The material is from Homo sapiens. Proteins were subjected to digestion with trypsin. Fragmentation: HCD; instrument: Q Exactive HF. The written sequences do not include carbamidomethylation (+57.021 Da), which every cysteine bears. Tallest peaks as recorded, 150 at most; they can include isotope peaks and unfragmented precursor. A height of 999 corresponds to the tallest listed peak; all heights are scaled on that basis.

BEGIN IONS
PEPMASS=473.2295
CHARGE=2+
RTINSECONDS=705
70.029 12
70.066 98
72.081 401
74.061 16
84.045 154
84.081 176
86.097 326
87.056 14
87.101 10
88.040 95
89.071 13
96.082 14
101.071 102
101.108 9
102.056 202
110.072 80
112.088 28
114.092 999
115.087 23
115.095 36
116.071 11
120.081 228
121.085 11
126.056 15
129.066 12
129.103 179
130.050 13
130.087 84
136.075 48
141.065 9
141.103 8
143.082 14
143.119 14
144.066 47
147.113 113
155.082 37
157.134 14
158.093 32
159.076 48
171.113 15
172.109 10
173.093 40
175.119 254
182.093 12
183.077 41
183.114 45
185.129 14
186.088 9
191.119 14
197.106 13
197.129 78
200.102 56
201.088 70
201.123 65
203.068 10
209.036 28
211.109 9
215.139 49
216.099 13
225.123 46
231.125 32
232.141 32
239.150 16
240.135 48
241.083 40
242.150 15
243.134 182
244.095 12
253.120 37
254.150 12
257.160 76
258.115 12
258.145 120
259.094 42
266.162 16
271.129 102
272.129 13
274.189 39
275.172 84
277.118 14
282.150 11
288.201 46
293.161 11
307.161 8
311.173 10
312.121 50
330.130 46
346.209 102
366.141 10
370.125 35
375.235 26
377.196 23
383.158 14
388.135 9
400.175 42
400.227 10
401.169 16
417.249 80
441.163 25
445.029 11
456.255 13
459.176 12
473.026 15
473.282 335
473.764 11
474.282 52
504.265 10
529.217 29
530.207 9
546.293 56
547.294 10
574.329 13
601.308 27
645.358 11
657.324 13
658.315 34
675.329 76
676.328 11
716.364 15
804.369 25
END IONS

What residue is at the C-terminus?
K (lysine).

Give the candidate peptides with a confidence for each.
1. [+42.0106]-VEEEAAQK (90%)

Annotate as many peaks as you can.
72.081 = immonium V; 84.045 = immonium E-H2O; 84.081 = immonium K-NH3; 101.071 = immonium Q; 101.108 = immonium K; 102.056 = immonium E; 114.092 = a1+; 115.087 = int. AA-CO; 115.095 = a1+ isotope; 129.103 = y1-H2O+; 130.087 = y1-NH3+; 143.082 = int. AA; 147.113 = y1+; 172.109 = int. AQ-CO; 173.093 = int. EA-CO; 183.077 = int. EA-H2O; 200.102 = int. AQ; 201.088 = int. EA; 241.083 = int. EE-H2O; 243.134 = a2+; 253.120 = b2-H2O+; 257.160 = y2-H2O+; 258.145 = y2-NH3+; 259.094 = int. EE; 271.129 = b2+; 272.129 = b2+ isotope; 275.172 = y2+; 312.121 = int. EEA-H2O; 330.130 = int. EEA; 346.209 = y3+; 370.125 = int. EEE-H2O; 388.135 = int. EEE; 400.175 = b3+; 400.227 = y4-NH3+; 401.169 = int. EEAA; 417.249 = y4+; 459.176 = int. EEEA; 529.217 = b4+; 546.293 = y5+; 547.294 = y5+ isotope; 657.324 = y6-H2O+; 658.315 = y6-NH3+; 675.329 = y6+; 676.328 = y6+ isotope; 804.369 = y7+

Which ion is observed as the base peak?
Ion: a1+. m/z: 114.092. Corresponds to the first residue (V), charge 1+, minus CO.

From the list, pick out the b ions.
b2, b3 and b4.

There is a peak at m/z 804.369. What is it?
m/z 804.369: y7+, the last 7 residues (EEEAAQK), charge 1+.

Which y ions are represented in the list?
y1, y2, y3, y4, y5, y6 and y7.